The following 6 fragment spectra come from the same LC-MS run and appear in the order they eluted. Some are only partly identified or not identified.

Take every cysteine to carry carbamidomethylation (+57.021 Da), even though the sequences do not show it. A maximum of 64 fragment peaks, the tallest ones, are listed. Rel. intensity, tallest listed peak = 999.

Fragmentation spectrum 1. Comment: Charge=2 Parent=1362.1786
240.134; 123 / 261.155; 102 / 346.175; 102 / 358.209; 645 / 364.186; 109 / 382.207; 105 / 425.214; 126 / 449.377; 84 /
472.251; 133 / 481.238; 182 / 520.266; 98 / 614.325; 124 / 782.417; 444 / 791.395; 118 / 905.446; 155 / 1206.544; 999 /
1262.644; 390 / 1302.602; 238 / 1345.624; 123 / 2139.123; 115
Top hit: LSYISNDANGAAVNAPPGSAAPAAANPGGK
Probability correct: 0.60
Other contenders: none
Ion assignments: y4 (358.21); y9 (782.42); y15 (1262.64); int. PPGSAA (481.24); y5 (472.25); int. PAAAN (425.21); y7 (614.33); int. AAP (240.13); b3 (364.19); int. VNAP (382.21); y3 (261.16); b3-18 (346.18)

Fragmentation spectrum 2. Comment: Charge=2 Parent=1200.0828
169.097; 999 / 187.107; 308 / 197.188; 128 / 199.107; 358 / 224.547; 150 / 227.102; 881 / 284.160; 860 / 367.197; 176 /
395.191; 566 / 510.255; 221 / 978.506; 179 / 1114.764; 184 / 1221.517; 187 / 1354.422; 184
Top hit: TLNQVIHGDATGGAGAEEPAPEPAP
Probability correct: 0.60
Other contenders: none
Ion assignments: y2-18 (169.10); y3 (284.16); y4-18 (395.19); y2 (187.11); y5 (510.26); b9 (978.51)

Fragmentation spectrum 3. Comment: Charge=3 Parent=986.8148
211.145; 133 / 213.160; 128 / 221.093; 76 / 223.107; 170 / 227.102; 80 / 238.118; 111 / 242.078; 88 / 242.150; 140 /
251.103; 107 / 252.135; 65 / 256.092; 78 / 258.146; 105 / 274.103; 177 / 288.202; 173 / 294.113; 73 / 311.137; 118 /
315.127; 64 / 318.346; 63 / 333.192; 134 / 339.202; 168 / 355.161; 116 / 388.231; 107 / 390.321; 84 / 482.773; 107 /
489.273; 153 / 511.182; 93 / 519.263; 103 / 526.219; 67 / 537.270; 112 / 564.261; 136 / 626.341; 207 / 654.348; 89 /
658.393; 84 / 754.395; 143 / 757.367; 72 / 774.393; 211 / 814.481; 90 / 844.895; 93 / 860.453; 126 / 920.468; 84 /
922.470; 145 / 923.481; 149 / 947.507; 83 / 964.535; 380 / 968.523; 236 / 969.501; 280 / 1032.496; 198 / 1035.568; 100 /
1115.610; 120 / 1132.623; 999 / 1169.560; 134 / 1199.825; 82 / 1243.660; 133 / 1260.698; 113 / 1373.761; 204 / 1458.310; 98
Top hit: GESYGYEEAQDGSLVLQPAPLQHTGVGR
Probability correct: 0.90
Other contenders: none
Theoretical neutral mass: 2957.4155 Da | Precursor error: +2.4 ppm | Matched intensity: 42% | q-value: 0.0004
Ion assignments: y11 (1132.62); y9 (964.54); y6 (626.34); y13 (1373.76); b3 (274.10); int. LQP (339.20); y5 (489.27); y7 (754.40); y12-17 (1243.66); y11-17 (1115.61); y12 (1260.70); y4 (388.23); y9^2 (482.77); int. GSL (258.15); y10 (1035.57); y9-17 (947.51); b3-18 (256.09)

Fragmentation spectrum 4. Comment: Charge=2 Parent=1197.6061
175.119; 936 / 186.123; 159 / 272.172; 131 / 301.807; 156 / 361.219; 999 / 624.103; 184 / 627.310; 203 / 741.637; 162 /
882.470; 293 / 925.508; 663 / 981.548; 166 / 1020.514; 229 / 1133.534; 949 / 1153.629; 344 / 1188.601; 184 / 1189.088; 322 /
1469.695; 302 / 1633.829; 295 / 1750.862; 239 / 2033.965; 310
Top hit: GPAEFELPERDVEPLAPADSVR
Probability correct: 0.90
Other contenders: none
Theoretical neutral mass: 2393.1863 Da | Precursor error: +4.7 ppm | Matched intensity: 74% | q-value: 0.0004
Ion assignments: y3 (361.22); y1 (175.12); y9 (925.51); y11 (1153.63); precursor-17^2 (1189.09); b19 (2033.97); b13 (1469.70); y15-17 (1633.83); y16^2 (882.47); b16 (1750.86); y18^2 (1020.51); y6-17 (627.31); precursor-18^2 (1188.60)

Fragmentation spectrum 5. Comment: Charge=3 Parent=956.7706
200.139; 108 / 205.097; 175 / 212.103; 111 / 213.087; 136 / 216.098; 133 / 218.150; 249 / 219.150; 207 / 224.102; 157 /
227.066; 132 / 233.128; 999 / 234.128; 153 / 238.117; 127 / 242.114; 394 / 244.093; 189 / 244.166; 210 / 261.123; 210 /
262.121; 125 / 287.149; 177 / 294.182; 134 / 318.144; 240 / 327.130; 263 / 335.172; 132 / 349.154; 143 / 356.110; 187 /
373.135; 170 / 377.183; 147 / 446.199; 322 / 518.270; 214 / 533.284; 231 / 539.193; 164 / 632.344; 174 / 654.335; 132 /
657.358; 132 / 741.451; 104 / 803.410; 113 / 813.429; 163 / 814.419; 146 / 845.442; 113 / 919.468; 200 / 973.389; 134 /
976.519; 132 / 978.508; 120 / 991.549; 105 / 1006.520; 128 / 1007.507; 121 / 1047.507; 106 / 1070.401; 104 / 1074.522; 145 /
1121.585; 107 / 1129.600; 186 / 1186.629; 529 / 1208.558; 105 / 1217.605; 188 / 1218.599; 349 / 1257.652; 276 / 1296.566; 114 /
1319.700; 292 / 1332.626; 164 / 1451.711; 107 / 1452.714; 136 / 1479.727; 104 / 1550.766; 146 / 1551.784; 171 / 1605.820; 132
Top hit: [Gln->pyro-Glu]-QDEM[Oxidation]NFEVLGTPNHAGPITGLDVCVR
Probability correct: 0.90
Other contenders: none
Theoretical neutral mass: 2867.3218 Da | Precursor error: -11.1 ppm | Matched intensity: 18% | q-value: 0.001
Ion assignments: y11 (1186.63); y12 (1257.65); y4 (533.28); y8 (919.47); b3 (356.11); y10 (1129.60); y15 (1605.82); b2 (227.07); b12-64 (1296.57); y15^2 (803.41)

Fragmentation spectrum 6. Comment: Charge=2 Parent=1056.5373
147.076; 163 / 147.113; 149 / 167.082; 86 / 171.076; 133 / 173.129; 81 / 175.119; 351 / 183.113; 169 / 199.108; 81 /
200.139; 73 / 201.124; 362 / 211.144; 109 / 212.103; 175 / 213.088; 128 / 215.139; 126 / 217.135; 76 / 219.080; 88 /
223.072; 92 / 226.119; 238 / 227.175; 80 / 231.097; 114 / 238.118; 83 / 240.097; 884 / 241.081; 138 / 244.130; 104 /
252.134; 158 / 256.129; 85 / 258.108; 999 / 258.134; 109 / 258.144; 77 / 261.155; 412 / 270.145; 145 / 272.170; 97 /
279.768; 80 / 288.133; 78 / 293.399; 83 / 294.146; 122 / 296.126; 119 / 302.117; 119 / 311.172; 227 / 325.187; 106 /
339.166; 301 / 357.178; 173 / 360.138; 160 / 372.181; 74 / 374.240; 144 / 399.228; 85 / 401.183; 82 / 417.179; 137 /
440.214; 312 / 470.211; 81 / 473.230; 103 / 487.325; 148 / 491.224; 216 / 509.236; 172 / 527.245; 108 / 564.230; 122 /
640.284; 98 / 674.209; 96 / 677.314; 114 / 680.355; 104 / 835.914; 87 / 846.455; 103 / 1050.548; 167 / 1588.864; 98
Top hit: EQVTSMLSSVGFTEELLNK
Probability correct: 0.90
Other contenders: none
Theoretical neutral mass: 2111.0456 Da | Precursor error: +6.8 ppm | Matched intensity: 41% | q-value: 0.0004
Ion assignments: b2 (258.11); b2-18 (240.10); y2 (261.16); b4-18 (440.21); b3-18 (339.17); b3 (357.18); y9 (1050.55); int. TEE (360.14); y1 (147.11); y4 (487.33); y3 (374.24); b2-17 (241.08); b5-18 (527.25); y2-17 (244.13); y7 (846.46)

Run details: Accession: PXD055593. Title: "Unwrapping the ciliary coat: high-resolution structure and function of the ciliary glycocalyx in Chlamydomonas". The sample under study is from Chlamydomonas reinhardtii. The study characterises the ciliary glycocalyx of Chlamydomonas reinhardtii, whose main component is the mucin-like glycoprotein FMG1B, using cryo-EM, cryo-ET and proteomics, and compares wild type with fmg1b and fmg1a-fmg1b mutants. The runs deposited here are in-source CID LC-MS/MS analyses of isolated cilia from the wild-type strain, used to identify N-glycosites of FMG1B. Experimental condition: strain: M32; genotype: wild type; material: isolated cilia. Proteolysis was carried out with trypsin. Mass spectrometer: Q Exactive HF. Fragmentation method: HCD.